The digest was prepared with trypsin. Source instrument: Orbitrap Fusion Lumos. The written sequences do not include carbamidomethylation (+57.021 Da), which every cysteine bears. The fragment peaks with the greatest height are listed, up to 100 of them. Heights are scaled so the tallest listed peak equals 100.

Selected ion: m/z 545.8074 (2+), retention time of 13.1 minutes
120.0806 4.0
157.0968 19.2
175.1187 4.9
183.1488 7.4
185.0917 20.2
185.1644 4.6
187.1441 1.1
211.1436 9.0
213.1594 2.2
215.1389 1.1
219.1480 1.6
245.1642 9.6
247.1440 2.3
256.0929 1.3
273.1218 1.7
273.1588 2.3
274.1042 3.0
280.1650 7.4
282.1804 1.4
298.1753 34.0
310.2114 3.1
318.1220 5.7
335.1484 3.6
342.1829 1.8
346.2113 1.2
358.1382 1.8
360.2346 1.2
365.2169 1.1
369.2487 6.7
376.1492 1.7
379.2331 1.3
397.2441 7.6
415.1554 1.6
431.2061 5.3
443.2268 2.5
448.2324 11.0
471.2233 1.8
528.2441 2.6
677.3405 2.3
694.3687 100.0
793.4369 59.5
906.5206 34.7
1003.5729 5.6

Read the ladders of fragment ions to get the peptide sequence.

Precursor: m/z 545.8074; charge: 2+; neutral mass: 1089.600 Da.

y ladder, starting at 19.018 for water plus a proton, read from the C-terminus:
y1 175.1187: +156.1009 = R
y2 335.1484: +160.0297 = C(+57.02)
y3 448.2324: +113.0840 = L/I
y5 694.3687: +246.1363 = possibly F + V (order not shown)
y6 793.4369: +99.0682 = V
y7 906.5206: +113.0837 = L/I
y8 1003.5729: +97.0523 = P
From the final y ion to the whole peptide (MH+): 87.03 = S

b ions read from the N-terminal end; the starting point is a proton (1.007):
b2 185.0917: +184.0844 = possibly P + S (order not shown)
b3 298.1753: +113.0836 = L/I
b4 397.2441: +99.0688 = V

The steps fix SPLV[246.1363 Da]LCR, where a mass stands for residues that they leave open. Leu and Ile weigh the same, so both are written L.

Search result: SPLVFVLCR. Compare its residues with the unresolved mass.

- FV: calculated 246.137, observed 246.1363
The peptide's calculated mass is 1089.600 Da.

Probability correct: 0.99
Interpreted peaks:
120.0806	immonium F
157.0968	a2
175.1187	y1
183.1488	int. PL-CO
185.0917	b2
185.1644	int. LV-CO
211.1436	int. PL
213.1594	int. LV
219.1480	int. VF-CO
247.1440	int. VF
280.1650	b3-H2O
298.1753	b3
310.2114	int. PLV
318.1220	y2-NH3
335.1484	y2
346.2113	int. VFV
369.2487	a4
379.2331	b4-H2O
397.2441	b4
431.2061	y3-NH3
448.2324	y3
677.3405	y5-NH3
694.3687	y5
793.4369	y6
906.5206	y7
1003.5729	y8